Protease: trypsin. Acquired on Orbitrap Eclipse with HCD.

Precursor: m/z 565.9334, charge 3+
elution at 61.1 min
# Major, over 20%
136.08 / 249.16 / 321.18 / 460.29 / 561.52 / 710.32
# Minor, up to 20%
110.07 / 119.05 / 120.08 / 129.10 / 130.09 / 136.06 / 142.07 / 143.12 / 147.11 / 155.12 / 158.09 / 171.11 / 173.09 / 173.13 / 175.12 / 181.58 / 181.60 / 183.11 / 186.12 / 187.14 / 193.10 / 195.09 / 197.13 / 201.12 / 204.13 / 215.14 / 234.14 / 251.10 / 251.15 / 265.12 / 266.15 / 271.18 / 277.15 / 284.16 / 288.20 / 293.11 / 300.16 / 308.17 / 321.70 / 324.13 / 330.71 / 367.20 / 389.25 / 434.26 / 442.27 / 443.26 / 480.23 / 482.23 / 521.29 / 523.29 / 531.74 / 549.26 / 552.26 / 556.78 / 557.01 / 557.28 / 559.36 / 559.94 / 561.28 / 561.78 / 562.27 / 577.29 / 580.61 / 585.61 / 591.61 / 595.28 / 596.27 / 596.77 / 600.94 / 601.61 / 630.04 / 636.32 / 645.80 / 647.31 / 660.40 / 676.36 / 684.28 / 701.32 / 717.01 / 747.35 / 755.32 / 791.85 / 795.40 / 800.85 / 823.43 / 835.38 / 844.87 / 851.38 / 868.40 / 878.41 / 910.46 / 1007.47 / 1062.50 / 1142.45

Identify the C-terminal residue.
K, lysine.

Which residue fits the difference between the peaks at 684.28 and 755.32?
The separation is 71.04, consistent with alanine (A) at residue mass 71.04.

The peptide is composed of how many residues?
Length: 15 residues.

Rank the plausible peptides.
LYEVEGHLASDDYGK (firm)

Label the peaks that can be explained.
[(110.07, "Imm-H"), (129.10, "y1-H2O+"), (130.09, "y1-NH3+"), (136.08, "Imm-Y"), (147.11, "y1+"), (186.12, "y2-H2O+"), (204.13, "y2+"), (249.16, "a2+"), (277.15, "b2+"), (308.17, "internal-GHL"), (324.13, "internal-EGH"), (367.20, "y3+"), (482.23, "y4+"), (531.74, "y10++"), (559.94, "p-H2O+++"), (596.27, "y11++"), (596.77, "y11++ 13C"), (645.80, "y12++"), (684.28, "y6+"), (701.32, "y13-H2O++"), (710.32, "y13++"), (755.32, "y7+"), (791.85, "y14++"), (851.38, "y8-NH3+"), (868.40, "y8+"), (1062.50, "y10+")]

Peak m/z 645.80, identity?
The ion observed at m/z 645.80 is y12++. It represents the last 12 residues (VEGHLASDDYGK), charge 2+.

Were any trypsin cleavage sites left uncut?
None.

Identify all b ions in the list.
b2.